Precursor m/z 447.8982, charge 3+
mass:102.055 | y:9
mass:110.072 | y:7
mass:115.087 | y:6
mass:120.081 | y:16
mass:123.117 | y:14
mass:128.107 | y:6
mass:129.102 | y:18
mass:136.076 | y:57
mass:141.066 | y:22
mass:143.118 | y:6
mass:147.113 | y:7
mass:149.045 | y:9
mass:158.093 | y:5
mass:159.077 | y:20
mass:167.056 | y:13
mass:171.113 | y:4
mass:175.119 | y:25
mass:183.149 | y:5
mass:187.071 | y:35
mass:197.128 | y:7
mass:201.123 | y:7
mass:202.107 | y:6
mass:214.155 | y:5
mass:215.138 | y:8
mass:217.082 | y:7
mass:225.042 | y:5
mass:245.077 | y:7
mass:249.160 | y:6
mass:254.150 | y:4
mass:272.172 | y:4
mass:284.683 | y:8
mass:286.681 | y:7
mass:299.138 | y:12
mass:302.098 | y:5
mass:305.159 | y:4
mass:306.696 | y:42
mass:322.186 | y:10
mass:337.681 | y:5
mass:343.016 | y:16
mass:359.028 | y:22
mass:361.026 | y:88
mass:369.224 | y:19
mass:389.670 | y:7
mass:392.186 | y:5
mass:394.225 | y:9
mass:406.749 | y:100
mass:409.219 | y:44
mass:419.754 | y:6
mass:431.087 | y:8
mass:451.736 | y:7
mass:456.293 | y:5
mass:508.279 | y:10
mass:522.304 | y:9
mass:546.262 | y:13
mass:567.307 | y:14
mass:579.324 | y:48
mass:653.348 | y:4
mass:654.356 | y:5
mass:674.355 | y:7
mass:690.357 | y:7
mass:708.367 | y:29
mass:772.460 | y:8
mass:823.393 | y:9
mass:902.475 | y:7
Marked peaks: {"175.119": "y1", "546.262": "y4", "674.355": "y5", "337.681": "y5++", "394.225": "y6++", "902.475": "y7", "451.736": "y7++", "508.279": "y8++", "158.093": "y1-NH3", "299.138": "a2", "102.055": "imm. E", "136.076": "imm. Y"}
Candidates, best first:
- YYLDLKENQR (99%)
Elemental formula: C60H92N16O19
Calculated monoisotopic mass: 1340.6725 Da
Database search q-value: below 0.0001
Apparently also in the isolation window: ADEGISFR (2+, m/z 447.72): b2 187.071, y2 322.186, y3 409.219, y4 522.304, y5 579.324, y6 708.367, y7 823.393

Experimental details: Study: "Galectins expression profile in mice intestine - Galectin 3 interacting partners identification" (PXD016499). The sample under study is from Mus musculus. Sample details: strain: C57BL/6; material: jejunum enterocytes. The digesting enzyme was trypsin. How were the ions fragmented? By HCD.